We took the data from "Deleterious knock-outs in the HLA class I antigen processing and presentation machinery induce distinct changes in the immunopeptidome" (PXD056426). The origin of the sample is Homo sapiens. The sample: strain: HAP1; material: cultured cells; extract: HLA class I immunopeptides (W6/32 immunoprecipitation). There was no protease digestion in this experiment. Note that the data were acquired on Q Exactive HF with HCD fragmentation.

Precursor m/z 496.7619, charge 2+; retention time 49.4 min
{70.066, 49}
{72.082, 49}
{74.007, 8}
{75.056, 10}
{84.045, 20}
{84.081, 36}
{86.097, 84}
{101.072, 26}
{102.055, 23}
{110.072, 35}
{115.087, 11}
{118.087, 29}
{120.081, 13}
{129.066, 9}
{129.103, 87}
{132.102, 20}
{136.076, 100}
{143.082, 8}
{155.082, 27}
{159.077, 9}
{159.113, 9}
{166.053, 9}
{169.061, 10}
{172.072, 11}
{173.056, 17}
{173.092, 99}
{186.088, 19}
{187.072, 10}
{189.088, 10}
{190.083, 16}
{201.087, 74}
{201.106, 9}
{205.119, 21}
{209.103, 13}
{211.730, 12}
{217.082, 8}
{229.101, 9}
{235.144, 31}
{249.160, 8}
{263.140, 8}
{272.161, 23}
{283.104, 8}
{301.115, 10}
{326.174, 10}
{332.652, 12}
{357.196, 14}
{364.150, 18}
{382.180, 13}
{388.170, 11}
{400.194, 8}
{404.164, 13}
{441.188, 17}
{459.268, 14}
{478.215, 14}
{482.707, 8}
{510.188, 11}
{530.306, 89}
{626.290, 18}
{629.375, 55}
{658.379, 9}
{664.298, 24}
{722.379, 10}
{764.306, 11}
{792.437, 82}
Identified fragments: 72.082 is imm. V, 84.045 is imm. E-H2O, 86.097 is imm. L/I, 102.055 is imm. E, 132.102 is y1, 136.076 is imm. Y, 172.072 is internal-NG, 173.092 is a2, 201.087 is b2, 235.144 is internal-YV-CO, 263.140 is internal-YV, 364.150 is b3, 459.268 is y4, 530.306 is y5, 629.375 is y6, 792.437 is y7
Peptide: AEYVARNGL
Certainty: confident, 99%
Also possible: none close
Chemical formula: C43H69N13O14
Monoisotopic mass: 991.5087 Da
Precursor mass error: +0.6 ppm
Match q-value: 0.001
Organism: Homo sapiens
Neutral mass: 991.509 Da
Order not shown by the fragments: A1-E2, R6-G8